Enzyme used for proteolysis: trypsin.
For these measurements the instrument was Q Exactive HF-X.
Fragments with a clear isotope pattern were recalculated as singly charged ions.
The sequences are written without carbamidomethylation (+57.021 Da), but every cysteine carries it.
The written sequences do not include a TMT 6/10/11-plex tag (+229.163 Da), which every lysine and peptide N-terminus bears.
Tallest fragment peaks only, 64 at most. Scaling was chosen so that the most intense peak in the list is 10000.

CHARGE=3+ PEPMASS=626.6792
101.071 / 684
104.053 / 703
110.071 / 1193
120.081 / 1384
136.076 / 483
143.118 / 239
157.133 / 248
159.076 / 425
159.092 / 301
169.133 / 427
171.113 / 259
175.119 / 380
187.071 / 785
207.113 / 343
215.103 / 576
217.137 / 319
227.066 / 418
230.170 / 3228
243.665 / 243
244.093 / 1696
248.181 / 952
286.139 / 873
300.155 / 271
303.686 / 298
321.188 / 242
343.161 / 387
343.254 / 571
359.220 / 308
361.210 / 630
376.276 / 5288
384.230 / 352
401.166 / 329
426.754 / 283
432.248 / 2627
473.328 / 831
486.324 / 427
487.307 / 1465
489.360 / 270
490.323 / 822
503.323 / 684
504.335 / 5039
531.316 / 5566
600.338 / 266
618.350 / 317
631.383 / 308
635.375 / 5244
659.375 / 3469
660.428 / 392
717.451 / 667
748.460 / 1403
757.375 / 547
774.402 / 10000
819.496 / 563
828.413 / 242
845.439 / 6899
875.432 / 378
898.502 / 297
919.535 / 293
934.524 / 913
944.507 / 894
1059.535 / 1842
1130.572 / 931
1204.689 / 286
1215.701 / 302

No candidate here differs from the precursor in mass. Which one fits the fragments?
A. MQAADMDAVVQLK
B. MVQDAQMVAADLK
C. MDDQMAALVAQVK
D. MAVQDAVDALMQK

Result: D, MAVQDAVDALMQK.

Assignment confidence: firm, 99%
Fragment ions:
m/z 774.402: b5
m/z 845.439: b6
m/z 531.316: b3
m/z 376.276: y1
m/z 635.375: y3
m/z 504.335: y2
m/z 659.375: b4
m/z 230.170: whole tag
m/z 432.248: b2
m/z 1059.535: b8
m/z 244.093: internal-QD
m/z 487.307: y2-NH3
m/z 748.460: y4
m/z 1130.572: b9
m/z 934.524: y6
m/z 944.507: b7
m/z 286.139: internal-DAV
m/z 187.071: internal-DA
m/z 104.053: imm. M
m/z 101.071: imm. Q
m/z 503.323: a3
m/z 361.210: b1
m/z 215.103: internal-VD
m/z 819.496: y5
m/z 757.375: b5-NH3
m/z 486.324: y2-H2O
m/z 159.076: internal-DA-CO
m/z 343.161: internal-VQD
m/z 401.166: internal-DAVD
m/z 618.350: y3-NH3
m/z 631.383: a4
m/z 300.155: internal-DAL
m/z 171.113: internal-AV
m/z 828.413: b6-NH3
m/z 143.118: internal-AV-CO